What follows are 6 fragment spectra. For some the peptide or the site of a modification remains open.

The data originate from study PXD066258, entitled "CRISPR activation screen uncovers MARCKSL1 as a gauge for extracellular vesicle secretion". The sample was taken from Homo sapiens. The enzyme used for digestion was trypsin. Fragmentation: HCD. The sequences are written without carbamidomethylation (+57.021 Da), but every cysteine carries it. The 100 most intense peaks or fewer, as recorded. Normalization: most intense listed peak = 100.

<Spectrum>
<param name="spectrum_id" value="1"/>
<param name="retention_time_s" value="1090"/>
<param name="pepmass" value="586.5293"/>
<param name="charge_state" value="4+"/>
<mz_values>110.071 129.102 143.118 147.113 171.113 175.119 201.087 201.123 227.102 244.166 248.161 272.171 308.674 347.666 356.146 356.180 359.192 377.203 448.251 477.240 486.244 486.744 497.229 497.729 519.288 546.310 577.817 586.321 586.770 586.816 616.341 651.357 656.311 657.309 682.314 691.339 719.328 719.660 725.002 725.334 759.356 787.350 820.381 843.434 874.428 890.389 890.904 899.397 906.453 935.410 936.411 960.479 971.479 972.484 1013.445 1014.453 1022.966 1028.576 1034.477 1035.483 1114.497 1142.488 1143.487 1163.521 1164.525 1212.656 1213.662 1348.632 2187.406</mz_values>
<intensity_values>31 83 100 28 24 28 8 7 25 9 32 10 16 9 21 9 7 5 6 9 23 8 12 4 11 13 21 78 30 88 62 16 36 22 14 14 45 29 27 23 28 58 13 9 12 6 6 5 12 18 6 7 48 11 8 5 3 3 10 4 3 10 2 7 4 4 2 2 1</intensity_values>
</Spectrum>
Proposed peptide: AVQNSSRHDGKEVDEGAWETK, near certain
PTMs: none
Calculated mass: 2342.0887 Da
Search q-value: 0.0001
Protein match: Protein LYRIC (MTDH, Q86UE4)
Precursor neutral mass: 2342.088 Da
Stretches of unproven order: A1-V2, N4-D9, G10-K11, G16-W18
Peaks accounted for:
y(1) 147.113
y(2) 248.161
y(3) 377.203
y(6) 691.339
y(7) 820.381
y(8) 935.410
y(9) 1034.477
y(10) 1163.521
y(12) 1348.632
y(18)++ 1022.966
y(18)+++ 682.314
y(19)+++ 725.002
b(2) 171.113
y(1)-H2O 129.102
y(3)-H2O 359.192
a(2) 143.118
immonium H 110.071
y(19)+++ M+1 725.334
y(8) M+1 936.411
y(9) M+1 1035.483
y(10) M+1 1164.525

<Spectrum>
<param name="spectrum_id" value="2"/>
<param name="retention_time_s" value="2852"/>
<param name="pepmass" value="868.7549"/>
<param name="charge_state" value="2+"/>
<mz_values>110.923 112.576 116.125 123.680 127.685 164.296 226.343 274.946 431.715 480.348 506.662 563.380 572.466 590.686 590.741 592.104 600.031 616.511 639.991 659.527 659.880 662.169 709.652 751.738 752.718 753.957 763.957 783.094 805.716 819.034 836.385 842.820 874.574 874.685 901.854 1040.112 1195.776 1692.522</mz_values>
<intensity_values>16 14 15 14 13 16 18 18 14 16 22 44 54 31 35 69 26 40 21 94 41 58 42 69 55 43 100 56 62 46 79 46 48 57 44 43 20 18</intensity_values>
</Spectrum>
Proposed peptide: none found
Precursor neutral mass: 1735.495 Da

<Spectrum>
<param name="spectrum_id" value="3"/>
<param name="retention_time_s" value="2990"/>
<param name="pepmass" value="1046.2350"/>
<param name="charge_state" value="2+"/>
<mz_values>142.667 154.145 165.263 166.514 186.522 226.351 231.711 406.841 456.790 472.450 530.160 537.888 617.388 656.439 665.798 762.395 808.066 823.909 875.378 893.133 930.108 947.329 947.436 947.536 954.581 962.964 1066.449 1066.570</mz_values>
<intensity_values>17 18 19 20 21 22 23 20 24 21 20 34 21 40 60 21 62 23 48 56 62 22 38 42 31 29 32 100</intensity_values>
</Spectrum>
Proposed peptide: unknown
Precursor neutral mass: 2090.455 Da

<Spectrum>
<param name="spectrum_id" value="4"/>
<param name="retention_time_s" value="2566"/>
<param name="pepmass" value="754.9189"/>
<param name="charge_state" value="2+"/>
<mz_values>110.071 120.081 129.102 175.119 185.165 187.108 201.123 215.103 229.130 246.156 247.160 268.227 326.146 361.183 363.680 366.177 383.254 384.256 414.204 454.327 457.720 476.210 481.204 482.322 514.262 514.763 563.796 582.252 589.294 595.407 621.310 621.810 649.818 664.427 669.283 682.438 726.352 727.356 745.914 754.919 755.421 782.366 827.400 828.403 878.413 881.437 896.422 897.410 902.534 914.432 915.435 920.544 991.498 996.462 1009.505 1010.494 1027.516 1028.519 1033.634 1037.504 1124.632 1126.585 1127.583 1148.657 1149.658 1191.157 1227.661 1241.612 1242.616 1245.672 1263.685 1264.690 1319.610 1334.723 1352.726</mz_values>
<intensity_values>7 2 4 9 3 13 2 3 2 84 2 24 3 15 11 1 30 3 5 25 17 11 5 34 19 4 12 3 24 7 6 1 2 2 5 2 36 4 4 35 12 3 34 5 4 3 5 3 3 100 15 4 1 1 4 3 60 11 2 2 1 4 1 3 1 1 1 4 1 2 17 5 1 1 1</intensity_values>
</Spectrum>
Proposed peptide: no confident match
Precursor neutral mass: 1507.823 Da

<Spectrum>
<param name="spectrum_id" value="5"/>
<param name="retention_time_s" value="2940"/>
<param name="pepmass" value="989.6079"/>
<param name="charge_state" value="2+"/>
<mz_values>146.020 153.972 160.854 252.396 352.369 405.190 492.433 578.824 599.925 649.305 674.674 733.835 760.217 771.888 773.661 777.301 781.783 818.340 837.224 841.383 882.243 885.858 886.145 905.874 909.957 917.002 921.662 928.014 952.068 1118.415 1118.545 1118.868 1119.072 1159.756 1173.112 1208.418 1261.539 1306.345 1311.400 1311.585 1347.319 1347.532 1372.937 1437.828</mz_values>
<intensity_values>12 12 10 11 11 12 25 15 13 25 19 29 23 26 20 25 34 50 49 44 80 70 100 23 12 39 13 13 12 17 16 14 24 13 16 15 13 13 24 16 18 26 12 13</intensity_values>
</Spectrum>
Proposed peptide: not identified
Precursor neutral mass: 1977.201 Da

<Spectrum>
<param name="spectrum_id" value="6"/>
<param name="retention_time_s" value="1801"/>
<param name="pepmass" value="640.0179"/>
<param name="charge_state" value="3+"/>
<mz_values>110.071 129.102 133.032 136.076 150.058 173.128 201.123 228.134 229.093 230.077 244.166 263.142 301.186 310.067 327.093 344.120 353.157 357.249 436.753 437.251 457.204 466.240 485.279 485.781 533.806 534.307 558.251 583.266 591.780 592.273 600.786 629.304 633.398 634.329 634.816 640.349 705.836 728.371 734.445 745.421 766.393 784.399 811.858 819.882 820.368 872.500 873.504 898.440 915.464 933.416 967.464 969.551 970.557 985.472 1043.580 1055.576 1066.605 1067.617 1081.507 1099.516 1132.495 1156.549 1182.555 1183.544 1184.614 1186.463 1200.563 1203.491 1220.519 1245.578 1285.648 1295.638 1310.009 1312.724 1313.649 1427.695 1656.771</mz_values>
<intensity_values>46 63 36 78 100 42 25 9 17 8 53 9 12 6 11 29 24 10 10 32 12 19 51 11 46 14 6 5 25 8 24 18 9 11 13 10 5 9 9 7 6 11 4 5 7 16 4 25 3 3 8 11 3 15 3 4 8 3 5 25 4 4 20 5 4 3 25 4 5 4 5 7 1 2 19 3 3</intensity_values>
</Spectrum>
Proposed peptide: no confident match
Precursor neutral mass: 1917.032 Da